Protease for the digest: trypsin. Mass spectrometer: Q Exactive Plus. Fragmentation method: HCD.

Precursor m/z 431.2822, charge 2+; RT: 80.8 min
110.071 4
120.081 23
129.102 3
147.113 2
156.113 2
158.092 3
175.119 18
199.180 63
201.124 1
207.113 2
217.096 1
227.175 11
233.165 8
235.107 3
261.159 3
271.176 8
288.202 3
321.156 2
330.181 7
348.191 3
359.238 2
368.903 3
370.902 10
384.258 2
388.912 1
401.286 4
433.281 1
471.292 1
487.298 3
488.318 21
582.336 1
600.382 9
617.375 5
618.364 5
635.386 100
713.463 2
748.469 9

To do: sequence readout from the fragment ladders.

At charge 2+, a precursor m/z of 431.2822 gives a neutral mass of 860.550 Da.

We read the y series from the C-terminus, starting from water plus a proton (19.018):
y1 175.119: +156.101 = R
y2 288.202: +113.083 = L/I
y3 401.286: +113.084 = L/I
y4 488.318: +87.032 = S
y5 635.386: +147.068 = F
y6 748.469: +113.083 = L/I
Final y -> MH+: 113.09 = L/I

We match the spectrum to LIFSLLR, calculated mass 860.548 Da. Telling L from I takes more than these masses.

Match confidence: 0.95
Identified fragments: 120.081 [imm. F], 158.092 [y(1)-NH3], 175.119 [y(1)], 199.180 [a(2)], 201.124 [internal-SL], 207.113 [internal-FS-CO], 217.096 [internal-FS-H2O], 227.175 [b(2)], 233.165 [internal-IF-CO], 235.107 [internal-FS], 261.159 [internal-IF], 271.176 [y(2)-NH3], 288.202 [y(2)], 330.181 [internal-IFS-H2O], 348.191 [internal-IFS], 384.258 [y(3)-NH3], 401.286 [y(3)], 471.292 [y(4)-NH3], 488.318 [y(4)], 617.375 [y(5)-H2O], 618.364 [y(5)-NH3], 635.386 [y(5)], 748.469 [y(6)]